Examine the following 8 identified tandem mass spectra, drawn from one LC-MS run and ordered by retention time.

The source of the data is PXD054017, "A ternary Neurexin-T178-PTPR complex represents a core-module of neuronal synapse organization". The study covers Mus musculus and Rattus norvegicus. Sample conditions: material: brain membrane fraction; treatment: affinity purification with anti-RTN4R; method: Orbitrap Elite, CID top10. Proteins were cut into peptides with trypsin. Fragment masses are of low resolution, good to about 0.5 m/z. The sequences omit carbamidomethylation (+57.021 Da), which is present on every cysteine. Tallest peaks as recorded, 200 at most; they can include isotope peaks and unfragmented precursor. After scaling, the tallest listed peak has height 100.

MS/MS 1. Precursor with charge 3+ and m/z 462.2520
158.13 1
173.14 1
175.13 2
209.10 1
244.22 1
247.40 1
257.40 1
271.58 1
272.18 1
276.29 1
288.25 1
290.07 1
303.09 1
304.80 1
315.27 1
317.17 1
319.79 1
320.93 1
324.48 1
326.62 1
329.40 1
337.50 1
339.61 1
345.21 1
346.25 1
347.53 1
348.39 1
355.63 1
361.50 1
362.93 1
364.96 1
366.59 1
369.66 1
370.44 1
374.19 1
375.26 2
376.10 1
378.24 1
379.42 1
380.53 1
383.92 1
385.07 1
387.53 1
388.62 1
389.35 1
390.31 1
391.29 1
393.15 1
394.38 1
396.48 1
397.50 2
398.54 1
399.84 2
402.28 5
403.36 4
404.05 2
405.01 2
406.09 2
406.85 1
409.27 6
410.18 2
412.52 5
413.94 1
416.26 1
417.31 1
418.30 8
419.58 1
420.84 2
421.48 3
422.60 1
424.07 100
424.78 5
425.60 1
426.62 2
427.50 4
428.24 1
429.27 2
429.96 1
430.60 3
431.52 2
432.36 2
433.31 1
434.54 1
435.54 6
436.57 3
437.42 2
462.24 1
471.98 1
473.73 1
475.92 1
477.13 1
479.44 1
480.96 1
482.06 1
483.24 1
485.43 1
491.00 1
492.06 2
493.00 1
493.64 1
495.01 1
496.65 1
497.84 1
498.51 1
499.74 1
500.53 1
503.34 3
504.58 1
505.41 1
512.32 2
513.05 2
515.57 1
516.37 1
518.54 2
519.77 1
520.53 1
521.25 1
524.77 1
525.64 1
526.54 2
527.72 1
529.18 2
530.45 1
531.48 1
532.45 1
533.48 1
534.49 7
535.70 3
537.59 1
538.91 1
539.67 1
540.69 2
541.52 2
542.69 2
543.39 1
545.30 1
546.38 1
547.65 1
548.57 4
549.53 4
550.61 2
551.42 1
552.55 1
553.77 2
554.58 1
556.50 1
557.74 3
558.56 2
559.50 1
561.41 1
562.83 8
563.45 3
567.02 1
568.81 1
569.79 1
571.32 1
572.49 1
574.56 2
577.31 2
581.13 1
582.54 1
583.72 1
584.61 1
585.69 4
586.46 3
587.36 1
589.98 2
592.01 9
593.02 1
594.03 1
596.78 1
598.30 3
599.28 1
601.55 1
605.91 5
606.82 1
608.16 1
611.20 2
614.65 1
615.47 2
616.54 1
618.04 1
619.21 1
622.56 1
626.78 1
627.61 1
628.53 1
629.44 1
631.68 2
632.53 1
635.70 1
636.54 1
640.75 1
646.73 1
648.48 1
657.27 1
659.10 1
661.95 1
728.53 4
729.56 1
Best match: DGATRRPGATGGLR (99%)
Elemental formula: C55H97N23O19
Share of listed intensity explained: 32%
Measured neutral mass: 1383.734 Da
Ion assignments: [(402.28, "y(4)"), (418.30, "y(13)-H2O^3 or y(13)-NH3^3"), (424.07, "y(13)^3"), (503.34, "y(5)"), (605.91, "b(13)^2"), (728.53, "y(8)"), (729.56, "y(8)+i")]

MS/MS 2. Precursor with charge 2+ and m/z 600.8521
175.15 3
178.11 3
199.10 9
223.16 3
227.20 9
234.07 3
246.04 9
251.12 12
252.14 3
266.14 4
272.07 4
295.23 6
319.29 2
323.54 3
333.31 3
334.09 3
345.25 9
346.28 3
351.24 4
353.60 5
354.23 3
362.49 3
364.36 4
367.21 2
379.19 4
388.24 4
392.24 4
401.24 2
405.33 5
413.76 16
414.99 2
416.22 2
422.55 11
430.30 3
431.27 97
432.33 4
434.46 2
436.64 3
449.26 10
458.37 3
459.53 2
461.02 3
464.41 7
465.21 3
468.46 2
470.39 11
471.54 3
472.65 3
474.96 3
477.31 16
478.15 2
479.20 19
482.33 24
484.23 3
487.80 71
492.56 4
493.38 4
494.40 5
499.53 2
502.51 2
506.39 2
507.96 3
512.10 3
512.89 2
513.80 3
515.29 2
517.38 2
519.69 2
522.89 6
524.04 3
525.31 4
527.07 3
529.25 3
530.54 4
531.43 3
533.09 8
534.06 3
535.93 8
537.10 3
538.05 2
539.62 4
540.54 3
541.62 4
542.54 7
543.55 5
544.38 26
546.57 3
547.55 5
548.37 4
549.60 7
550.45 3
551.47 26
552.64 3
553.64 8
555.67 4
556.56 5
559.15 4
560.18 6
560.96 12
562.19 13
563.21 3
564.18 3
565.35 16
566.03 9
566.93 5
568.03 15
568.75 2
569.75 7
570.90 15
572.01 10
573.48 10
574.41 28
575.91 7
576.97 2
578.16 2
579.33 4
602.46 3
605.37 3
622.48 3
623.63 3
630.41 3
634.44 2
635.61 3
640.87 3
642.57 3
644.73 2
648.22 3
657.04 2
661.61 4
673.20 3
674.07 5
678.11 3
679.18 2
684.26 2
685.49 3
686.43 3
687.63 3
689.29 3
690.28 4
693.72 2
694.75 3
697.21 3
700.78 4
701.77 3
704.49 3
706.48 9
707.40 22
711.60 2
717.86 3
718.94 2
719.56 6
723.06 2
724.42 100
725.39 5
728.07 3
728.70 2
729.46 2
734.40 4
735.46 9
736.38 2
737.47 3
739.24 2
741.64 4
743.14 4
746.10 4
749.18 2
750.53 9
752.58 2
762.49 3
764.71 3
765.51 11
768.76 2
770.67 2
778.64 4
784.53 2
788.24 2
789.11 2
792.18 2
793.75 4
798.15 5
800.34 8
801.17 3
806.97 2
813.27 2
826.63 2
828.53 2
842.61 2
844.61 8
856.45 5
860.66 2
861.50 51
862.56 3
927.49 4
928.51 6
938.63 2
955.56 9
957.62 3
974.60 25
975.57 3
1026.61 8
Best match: LLLHQNHVAR (99%)
Elemental formula: C53H89N19O13
Share of listed intensity explained: 37%
Measured neutral mass: 1199.690 Da
Ion assignments: [(175.15, "y(1)"), (227.20, "b(2)"), (345.25, "y(3)"), (431.27, "y(7)^2"), (477.31, "b(4)"), (478.15, "b(4)+i"), (482.33, "y(4)"), (487.80, "y(8)^2"), (544.38, "y(9)^2"), (707.40, "y(6)-NH3"), (724.42, "y(6)"), (725.39, "y(6)+i"), (861.50, "y(7)"), (862.56, "y(7)+i"), (955.56, "b(8)"), (974.60, "y(8)"), (975.57, "y(8)+i"), (1026.61, "b(9)")]

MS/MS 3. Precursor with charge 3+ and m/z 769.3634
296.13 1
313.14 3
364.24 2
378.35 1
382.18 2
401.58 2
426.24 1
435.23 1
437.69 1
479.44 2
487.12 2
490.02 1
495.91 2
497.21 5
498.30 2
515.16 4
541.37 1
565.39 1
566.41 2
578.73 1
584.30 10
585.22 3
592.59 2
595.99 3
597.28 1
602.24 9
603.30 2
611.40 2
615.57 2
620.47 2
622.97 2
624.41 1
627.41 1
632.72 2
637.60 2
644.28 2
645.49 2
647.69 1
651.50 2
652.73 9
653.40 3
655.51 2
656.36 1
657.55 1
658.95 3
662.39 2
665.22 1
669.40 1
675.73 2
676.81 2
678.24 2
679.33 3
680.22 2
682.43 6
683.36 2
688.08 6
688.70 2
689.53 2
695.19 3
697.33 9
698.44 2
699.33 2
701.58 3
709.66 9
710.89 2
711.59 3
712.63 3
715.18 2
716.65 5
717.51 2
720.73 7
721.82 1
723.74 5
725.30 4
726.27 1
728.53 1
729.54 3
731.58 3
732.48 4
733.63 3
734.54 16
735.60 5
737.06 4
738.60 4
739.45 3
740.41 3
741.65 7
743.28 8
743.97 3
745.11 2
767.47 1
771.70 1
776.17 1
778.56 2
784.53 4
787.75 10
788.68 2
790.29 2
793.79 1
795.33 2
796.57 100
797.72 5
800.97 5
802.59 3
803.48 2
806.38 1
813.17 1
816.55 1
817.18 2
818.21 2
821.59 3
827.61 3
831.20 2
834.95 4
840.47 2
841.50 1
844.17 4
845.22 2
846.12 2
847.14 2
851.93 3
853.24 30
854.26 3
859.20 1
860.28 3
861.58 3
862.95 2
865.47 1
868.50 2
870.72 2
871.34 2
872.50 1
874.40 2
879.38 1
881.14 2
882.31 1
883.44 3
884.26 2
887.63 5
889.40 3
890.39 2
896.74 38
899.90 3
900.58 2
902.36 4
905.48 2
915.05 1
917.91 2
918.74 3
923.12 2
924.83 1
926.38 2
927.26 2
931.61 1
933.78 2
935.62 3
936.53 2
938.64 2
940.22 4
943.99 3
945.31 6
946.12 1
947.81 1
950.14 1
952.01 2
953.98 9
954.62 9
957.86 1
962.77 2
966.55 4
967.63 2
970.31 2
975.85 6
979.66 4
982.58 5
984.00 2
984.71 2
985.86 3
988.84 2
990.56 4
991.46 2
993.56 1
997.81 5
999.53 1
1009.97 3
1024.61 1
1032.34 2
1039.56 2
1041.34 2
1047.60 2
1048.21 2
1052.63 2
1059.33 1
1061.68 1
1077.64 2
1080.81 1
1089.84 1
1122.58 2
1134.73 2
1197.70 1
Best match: (-17.03)-QNSSDSISSLNSITSHSSIGSSK (99%)
Elemental formula: C92H152N28O41
Share of listed intensity explained: 35%
Measured neutral mass: 2305.068 Da
Ion assignments: [(313.14, "b(3)"), (515.16, "b(5)"), (584.30, "b(6)-H2O"), (602.24, "b(6) or b(12)^2"), (652.73, "y(13)^2"), (697.33, "b(7)-H2O"), (698.44, "b(7)-H2O+i"), (709.66, "y(14)^2 or b(14)^2"), (787.75, "y(16)-H2O^2 or y(16)-NH3^2"), (796.57, "y(16)^2"), (853.24, "y(17)^2"), (896.74, "y(18)^2"), (953.98, "y(19)^2"), (990.56, "y(10)"), (991.46, "y(10)+i")]

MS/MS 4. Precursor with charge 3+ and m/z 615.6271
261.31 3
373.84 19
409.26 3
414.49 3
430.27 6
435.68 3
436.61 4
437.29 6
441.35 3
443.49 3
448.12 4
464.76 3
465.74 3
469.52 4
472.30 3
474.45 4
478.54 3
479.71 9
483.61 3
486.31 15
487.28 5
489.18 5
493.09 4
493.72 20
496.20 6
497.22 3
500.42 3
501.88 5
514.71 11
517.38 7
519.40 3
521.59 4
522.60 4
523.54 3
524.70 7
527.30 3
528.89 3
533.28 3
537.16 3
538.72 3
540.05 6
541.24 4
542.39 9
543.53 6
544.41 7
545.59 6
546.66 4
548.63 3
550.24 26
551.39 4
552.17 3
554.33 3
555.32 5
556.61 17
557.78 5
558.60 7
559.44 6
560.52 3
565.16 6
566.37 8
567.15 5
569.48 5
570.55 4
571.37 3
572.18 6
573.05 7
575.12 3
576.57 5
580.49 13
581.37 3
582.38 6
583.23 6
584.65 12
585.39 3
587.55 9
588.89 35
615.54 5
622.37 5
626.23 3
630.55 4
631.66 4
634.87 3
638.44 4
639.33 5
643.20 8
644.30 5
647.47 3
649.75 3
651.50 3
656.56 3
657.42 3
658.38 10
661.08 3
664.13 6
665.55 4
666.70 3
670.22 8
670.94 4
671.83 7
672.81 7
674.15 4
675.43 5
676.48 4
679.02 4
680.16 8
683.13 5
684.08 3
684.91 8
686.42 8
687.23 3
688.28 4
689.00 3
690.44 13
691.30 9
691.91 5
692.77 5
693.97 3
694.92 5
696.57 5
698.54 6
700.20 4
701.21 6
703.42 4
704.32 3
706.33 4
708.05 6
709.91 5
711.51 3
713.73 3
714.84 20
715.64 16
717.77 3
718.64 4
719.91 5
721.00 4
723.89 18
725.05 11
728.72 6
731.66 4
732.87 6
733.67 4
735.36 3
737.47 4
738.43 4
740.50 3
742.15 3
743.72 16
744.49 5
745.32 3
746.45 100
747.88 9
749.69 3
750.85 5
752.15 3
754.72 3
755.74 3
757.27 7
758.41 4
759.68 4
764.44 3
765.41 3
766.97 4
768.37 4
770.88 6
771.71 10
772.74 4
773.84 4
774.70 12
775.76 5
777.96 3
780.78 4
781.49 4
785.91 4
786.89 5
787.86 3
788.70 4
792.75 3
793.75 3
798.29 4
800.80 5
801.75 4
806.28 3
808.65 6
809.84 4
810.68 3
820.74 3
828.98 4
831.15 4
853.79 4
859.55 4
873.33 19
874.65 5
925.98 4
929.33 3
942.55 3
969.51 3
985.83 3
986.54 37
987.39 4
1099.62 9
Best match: NPCCPEDILPYPTIR (90%)
Elemental formula: C80H125N21O25S2
Share of listed intensity explained: 21%
Measured neutral mass: 1843.859 Da
Ion assignments: [(373.84, "y(6)^2"), (486.31, "y(4)"), (487.28, "y(4)+i"), (493.72, "b(8)^2"), (550.24, "b(9)^2"), (680.16, "b(11)^2"), (746.45, "y(6)"), (859.55, "y(7)"), (873.33, "b(7)"), (986.54, "b(8)"), (987.39, "b(8)+i"), (1099.62, "b(9)")]

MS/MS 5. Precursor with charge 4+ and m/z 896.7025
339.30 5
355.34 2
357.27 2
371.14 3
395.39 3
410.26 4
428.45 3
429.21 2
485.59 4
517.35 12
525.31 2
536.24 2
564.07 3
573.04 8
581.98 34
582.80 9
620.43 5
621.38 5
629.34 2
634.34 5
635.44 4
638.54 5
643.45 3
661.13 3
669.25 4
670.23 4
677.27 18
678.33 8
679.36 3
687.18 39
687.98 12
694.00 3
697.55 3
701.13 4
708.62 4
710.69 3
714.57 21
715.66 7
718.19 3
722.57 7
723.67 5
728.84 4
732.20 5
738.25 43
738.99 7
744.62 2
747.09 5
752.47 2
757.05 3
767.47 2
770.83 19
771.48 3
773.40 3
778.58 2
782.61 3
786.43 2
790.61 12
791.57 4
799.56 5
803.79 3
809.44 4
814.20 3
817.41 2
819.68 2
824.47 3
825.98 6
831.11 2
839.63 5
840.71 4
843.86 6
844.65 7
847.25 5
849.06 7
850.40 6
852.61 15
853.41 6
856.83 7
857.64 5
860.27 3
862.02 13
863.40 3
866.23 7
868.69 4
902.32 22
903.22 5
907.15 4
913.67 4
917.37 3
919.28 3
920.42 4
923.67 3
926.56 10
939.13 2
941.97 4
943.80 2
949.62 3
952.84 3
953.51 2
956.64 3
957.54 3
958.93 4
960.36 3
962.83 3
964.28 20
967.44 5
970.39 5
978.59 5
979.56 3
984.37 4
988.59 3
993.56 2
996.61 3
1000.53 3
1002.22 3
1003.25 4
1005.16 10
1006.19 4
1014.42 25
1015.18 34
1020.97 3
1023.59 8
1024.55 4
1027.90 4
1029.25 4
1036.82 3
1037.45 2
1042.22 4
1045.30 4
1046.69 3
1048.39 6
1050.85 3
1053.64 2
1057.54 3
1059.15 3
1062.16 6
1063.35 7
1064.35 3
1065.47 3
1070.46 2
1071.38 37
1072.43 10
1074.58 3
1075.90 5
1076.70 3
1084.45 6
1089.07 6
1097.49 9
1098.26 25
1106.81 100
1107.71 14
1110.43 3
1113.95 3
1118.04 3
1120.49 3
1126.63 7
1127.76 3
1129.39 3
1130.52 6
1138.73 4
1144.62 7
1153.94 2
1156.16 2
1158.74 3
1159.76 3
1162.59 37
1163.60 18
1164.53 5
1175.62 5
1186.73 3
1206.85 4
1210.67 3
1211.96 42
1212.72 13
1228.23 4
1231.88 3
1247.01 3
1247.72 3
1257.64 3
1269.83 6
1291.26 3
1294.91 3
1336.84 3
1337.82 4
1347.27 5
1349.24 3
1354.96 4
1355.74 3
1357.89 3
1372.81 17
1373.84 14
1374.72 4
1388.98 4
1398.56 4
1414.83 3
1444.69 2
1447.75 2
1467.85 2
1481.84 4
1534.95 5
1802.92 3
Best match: SPSVSPDRGSTPTSPYSVPQIAPLPSSTLCPICK (99%)
Elemental formula: C155H251N41O52S2
Share of listed intensity explained: 36%
Measured neutral mass: 3582.781 Da
Ion assignments: [(371.14, "b(4)"), (517.35, "y(4)"), (581.98, "y(10)^2"), (677.27, "y(5)"), (678.33, "y(5)+i"), (687.18, "y(12)^2"), (790.61, "y(6)"), (791.57, "y(6)+i"), (852.61, "b(17)^2"), (902.32, "b(18)^2"), (978.59, "y(8)"), (979.56, "y(8)+i"), (1014.42, "b(20)^2"), (1065.47, "y(9)"), (1071.38, "b(21)^2 or b(11)"), (1097.49, "b(22)-H2O^2"), (1106.81, "b(22)^2"), (1162.59, "y(10)"), (1163.60, "y(10)+i"), (1211.96, "b(24)^2"), (1372.81, "y(12)"), (1373.84, "y(12)+i"), (1802.92, "b(18)")]

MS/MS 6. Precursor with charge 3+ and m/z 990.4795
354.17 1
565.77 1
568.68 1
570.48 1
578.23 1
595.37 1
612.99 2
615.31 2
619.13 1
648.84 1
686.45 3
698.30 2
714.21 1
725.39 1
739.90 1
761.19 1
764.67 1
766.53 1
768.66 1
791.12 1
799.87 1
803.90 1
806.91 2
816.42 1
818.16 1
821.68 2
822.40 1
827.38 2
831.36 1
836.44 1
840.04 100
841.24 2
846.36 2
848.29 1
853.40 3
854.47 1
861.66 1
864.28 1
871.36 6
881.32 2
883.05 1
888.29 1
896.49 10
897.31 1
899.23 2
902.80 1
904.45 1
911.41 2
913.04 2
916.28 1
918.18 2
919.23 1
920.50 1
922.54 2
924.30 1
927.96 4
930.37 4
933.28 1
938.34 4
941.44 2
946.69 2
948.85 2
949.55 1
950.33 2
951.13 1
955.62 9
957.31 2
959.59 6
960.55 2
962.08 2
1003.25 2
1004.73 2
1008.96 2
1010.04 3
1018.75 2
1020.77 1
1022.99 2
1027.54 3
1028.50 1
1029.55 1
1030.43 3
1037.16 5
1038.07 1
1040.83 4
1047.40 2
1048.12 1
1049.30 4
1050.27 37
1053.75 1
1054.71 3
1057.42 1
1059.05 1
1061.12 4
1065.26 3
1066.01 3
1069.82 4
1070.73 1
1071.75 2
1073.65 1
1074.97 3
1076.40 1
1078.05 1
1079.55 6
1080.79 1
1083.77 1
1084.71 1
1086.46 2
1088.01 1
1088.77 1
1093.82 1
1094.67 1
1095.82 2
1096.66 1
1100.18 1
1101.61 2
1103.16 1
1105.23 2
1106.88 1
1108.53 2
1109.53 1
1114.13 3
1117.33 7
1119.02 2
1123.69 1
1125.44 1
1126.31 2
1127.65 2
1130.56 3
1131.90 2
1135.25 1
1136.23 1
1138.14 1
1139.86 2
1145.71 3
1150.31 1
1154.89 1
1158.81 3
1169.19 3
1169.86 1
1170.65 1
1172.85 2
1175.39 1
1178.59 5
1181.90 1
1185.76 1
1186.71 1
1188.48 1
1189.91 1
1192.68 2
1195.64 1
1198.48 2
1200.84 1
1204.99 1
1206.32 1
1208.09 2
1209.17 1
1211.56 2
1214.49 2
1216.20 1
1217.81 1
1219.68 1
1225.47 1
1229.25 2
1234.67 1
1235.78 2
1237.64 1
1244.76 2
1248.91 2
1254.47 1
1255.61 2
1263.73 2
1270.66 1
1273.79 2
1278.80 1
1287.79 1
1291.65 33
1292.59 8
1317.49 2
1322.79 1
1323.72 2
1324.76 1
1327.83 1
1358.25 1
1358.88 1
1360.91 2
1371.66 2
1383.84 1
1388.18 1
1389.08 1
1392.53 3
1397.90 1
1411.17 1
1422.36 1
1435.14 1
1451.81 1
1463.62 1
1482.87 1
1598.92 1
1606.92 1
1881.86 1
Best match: SYDFTEQPPIIPPLPSDSSSLLCYSR (90%)
Elemental formula: C133H201N31O44S
Share of listed intensity explained: 40%
Measured neutral mass: 2968.417 Da
Ion assignments: [(686.45, "y(12)^2"), (840.04, "y(15)^2"), (853.40, "b(7)-H2O"), (854.47, "b(7)-H2O+i"), (871.36, "b(7)"), (896.49, "y(16)^2"), (950.33, "b(8)-H2O"), (951.13, "b(8)-H2O+i"), (1027.54, "b(19)-H2O^2"), (1050.27, "y(19)^2"), (1105.23, "y(20)-H2O^2"), (1114.13, "y(20)^2"), (1291.65, "b(11)"), (1292.59, "b(11)+i")]

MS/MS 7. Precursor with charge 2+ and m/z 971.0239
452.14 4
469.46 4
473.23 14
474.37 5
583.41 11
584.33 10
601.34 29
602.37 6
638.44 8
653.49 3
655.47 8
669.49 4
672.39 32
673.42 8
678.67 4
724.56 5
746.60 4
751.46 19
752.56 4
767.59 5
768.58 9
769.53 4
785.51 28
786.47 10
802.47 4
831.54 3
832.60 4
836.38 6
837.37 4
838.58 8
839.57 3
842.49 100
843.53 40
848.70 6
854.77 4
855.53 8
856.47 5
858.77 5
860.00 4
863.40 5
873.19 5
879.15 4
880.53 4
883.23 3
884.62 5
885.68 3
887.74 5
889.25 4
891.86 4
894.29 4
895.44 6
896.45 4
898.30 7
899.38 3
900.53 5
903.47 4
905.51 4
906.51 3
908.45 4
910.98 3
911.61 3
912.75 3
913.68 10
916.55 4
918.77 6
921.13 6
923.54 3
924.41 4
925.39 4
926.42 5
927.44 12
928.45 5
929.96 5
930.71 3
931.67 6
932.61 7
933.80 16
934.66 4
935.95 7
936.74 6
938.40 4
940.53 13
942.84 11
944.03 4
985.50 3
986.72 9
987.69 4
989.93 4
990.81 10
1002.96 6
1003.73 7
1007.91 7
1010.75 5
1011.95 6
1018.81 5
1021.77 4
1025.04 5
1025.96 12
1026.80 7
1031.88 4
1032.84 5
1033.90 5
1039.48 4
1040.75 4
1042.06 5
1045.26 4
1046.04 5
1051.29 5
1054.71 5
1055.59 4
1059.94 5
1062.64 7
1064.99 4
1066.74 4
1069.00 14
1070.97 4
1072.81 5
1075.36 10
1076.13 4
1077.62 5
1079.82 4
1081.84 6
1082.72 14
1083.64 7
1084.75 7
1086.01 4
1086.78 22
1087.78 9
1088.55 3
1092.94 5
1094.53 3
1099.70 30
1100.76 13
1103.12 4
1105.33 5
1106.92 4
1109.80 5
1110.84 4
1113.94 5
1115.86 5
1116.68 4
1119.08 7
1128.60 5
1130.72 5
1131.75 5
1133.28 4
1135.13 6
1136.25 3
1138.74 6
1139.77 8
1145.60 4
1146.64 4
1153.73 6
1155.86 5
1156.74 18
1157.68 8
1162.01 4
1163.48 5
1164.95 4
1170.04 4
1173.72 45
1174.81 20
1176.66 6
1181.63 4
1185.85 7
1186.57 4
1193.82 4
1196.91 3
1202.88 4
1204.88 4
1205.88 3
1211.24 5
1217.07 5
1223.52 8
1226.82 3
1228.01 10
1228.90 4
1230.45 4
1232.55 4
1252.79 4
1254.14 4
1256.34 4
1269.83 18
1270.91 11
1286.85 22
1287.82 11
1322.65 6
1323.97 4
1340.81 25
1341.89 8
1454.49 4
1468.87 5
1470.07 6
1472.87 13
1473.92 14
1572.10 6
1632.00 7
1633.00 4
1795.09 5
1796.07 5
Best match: ANLAVWLSMIGLAQYYK (90%)
Elemental formula: C92H141N21O23S
Share of listed intensity explained: 48%
Measured neutral mass: 1940.033 Da
Ion assignments: [(469.46, "b(5)"), (473.23, "y(3)"), (474.37, "y(3)+i"), (583.41, "y(4)-H2O"), (601.34, "y(4)"), (602.37, "y(4)+i"), (638.44, "b(6)-NH3"), (672.39, "y(5)"), (673.42, "y(5)+i"), (751.46, "b(7)-NH3"), (752.56, "b(7)-NH3+i"), (768.58, "b(7)"), (769.53, "b(7)+i"), (785.51, "y(6)"), (786.47, "y(6)+i"), (838.58, "b(8)-NH3"), (839.57, "b(8)-NH3+i"), (842.49, "y(7)"), (843.53, "y(7)+i"), (855.53, "b(8)"), (986.72, "b(9)"), (987.69, "b(9)+i"), (1082.72, "b(10)-NH3"), (1083.64, "b(10)-NH3+i"), (1086.78, "y(9)"), (1087.78, "y(9)+i"), (1099.70, "b(10)"), (1100.76, "b(10)+i"), (1138.74, "b(11)-H2O"), (1139.77, "b(11)-NH3"), (1156.74, "b(11)"), (1157.68, "b(11)+i"), (1173.72, "y(10)"), (1174.81, "y(10)+i"), (1252.79, "b(12)-NH3"), (1269.83, "b(12)"), (1270.91, "b(12)+i"), (1286.85, "y(11)"), (1287.82, "y(11)+i"), (1340.81, "b(13)"), (1341.89, "b(13)+i"), (1468.87, "b(14)"), (1472.87, "y(12)"), (1473.92, "y(12)+i"), (1632.00, "b(15)"), (1633.00, "b(15)+i"), (1795.09, "b(16)"), (1796.07, "b(16)+i")]

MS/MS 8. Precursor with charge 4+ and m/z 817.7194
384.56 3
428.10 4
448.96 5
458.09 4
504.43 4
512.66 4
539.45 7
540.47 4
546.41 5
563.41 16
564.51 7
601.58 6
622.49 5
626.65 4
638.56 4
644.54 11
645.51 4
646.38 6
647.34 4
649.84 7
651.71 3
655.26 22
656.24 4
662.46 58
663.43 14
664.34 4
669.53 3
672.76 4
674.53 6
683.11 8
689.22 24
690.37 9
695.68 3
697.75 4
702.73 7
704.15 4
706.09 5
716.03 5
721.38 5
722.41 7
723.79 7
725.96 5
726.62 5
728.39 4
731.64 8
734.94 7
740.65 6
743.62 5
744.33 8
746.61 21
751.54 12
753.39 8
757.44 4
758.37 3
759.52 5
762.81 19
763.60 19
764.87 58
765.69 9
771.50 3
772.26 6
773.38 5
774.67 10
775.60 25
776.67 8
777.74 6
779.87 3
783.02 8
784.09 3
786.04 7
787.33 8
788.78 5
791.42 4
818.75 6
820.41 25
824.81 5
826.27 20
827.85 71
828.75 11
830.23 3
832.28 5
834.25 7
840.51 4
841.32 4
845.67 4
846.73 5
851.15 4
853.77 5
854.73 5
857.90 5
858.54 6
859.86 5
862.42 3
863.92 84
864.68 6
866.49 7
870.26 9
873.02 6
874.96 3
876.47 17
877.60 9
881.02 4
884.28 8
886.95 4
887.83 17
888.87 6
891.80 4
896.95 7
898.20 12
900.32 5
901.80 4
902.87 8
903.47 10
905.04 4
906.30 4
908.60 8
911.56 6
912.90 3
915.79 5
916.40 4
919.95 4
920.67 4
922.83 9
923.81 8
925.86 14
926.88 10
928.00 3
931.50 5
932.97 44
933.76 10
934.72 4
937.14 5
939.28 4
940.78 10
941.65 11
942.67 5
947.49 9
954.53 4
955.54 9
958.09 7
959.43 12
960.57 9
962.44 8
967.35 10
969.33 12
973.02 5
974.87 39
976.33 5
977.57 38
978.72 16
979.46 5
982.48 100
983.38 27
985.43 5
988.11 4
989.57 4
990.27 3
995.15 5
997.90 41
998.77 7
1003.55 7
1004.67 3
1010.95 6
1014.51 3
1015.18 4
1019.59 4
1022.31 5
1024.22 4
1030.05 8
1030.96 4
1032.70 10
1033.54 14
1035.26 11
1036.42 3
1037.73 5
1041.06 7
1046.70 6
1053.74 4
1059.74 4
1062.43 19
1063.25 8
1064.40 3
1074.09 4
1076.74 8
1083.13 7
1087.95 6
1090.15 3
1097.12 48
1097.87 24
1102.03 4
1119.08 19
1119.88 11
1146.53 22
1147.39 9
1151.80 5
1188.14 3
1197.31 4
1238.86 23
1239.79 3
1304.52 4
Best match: SLEIRTLTVERLLEPLVTQVTTLVNTSNK (99%)
Elemental formula: C143H251N39O47
Share of listed intensity explained: 29%
Measured neutral mass: 3266.848 Da
Ion assignments: [(563.41, "y(5)"), (564.51, "y(5)+i"), (662.46, "y(6)"), (663.43, "y(6)+i"), (764.87, "b(20)^3"), (775.60, "y(7)"), (776.67, "y(7)+i"), (827.85, "b(14)^2"), (876.47, "y(8)"), (877.60, "y(8)+i"), (932.97, "b(16)^2"), (977.57, "y(9)"), (978.72, "y(9)+i"), (982.48, "b(17)^2"), (1032.70, "b(18)^2"), (1076.74, "y(10)"), (1097.12, "b(19)^2"), (1146.53, "b(20)^2")]